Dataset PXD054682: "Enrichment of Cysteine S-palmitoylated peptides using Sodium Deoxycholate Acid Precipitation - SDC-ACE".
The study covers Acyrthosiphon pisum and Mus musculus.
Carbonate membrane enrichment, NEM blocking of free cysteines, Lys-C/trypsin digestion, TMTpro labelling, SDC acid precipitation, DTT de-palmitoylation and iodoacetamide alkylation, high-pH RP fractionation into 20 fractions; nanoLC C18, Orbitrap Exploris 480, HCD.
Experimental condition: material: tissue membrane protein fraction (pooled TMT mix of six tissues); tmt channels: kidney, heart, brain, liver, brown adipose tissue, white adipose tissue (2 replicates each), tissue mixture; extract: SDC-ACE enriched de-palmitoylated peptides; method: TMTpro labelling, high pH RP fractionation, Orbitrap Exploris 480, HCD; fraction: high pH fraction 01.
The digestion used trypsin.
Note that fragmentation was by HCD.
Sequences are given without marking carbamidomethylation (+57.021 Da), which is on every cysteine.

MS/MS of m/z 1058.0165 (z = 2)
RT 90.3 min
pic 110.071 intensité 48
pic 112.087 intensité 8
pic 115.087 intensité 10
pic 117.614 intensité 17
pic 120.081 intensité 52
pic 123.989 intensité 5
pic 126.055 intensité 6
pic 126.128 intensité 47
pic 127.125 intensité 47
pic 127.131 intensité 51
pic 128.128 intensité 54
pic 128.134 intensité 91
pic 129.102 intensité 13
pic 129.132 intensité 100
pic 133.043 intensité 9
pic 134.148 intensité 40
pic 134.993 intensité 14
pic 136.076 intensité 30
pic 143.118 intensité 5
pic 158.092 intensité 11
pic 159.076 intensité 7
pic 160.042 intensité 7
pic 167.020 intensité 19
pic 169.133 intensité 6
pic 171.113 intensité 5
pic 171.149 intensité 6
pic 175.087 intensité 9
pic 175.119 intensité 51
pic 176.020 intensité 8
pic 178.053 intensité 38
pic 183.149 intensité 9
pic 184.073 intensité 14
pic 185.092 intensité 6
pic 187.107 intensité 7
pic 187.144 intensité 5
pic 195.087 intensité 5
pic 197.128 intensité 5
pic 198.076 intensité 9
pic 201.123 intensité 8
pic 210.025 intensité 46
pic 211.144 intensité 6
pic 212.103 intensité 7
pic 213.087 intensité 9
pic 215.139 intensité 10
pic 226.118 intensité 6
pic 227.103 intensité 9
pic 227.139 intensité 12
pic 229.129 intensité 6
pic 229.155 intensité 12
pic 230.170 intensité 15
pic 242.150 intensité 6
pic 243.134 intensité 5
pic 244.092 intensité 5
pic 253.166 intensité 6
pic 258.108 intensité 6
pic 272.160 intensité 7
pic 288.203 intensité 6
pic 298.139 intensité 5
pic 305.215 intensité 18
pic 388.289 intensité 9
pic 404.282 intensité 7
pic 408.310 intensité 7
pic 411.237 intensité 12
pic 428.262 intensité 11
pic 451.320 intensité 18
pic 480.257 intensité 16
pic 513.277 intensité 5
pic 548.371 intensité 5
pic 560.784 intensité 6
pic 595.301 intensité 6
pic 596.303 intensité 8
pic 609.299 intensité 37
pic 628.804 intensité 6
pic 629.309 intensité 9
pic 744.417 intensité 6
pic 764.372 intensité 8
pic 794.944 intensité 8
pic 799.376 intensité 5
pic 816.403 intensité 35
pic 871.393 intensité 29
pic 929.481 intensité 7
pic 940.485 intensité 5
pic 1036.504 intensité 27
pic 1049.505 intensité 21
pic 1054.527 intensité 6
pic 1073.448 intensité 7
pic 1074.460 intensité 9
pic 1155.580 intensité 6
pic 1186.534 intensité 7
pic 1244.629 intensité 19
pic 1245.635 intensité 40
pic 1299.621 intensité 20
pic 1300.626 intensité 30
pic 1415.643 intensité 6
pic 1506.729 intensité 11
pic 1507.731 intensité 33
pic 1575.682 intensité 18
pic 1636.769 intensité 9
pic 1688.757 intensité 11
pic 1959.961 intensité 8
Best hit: TGLRICDLLSDFDEFSAR
Confidence: 0.99
Competing matches: none in contention
Calculated monoisotopic mass: 2114.0103 Da
Mass error: +3.9 ppm
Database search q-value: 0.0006
From protein: Adenylosuccinate synthetase isozyme 1 (Adss1, P28650)
Observed mass: 2114.018 Da
Residues the ladder does not order: T1-G2, I5-D7, S10-D11, F12-D13, F15-A17
Explained peaks:
- y1, 175.119
- y4, 480.257
- y5, 609.299
- y7, 871.393
- y9, 1073.448
- y10, 1186.534
- y11, 1299.621
- b2, 159.076
- b3, 272.160
- b4, 428.262
- b7, 816.403
- b8, 929.481
- b11, 1244.629
- b13, 1506.729
- y1-NH3, 158.092
- y2-NH3, 229.129
- b4-NH3, 411.237
- b7-NH3, 799.376
- b9-NH3^2+, 513.277
- p-NH3^2+, 1049.505
- immonium R-NH3, 112.087
- immonium F, 120.081
- immonium C(cam), 133.043
- y11 isotope, 1300.626